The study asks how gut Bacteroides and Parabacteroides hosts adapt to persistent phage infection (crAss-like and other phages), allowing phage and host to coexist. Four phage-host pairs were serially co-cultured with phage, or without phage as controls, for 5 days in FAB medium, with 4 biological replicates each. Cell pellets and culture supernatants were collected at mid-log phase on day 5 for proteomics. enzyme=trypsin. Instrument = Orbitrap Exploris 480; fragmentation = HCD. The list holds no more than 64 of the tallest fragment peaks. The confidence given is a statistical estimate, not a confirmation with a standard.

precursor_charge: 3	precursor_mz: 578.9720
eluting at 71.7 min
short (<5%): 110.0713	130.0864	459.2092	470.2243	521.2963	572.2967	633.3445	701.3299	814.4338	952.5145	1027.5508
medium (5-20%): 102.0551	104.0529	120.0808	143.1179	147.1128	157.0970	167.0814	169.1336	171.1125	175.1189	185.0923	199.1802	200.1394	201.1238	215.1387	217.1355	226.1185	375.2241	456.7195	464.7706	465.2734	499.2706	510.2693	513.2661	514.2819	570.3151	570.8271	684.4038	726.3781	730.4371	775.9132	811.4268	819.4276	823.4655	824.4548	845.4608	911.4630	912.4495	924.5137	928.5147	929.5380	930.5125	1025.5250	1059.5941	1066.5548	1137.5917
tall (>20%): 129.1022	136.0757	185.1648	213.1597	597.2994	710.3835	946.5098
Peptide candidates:
* PSVADKANELISTYAR (secure)
Formula: C75H123N21O26
Theoretical neutral mass: 1733.8948 Da
Share of listed intensity explained: 33%
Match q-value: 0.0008
Observed mass: 1733.894 Da
Peak identities: y1 +R (175.1189); y4 +TYA (510.2693); y5 +S (597.2994); y6 +I (710.3835); y7 +L (823.4655); y8 +E (952.5145); y9 +N (1066.5548); y10 +A (1137.5917); y11²⁺ +K (633.3445); y13²⁺ +AD (726.3781); y14²⁺ +V (775.9132); y15²⁺ +S (819.4276); b2 +PS (185.0923); b5 +VAD (470.2243); b9 (912.4495); b10 +L (1025.5250); b10²⁺ (513.2661); b2-H2O (167.0814); a2 (157.0970); imm(E) (102.0551); imm(Y) (136.0757)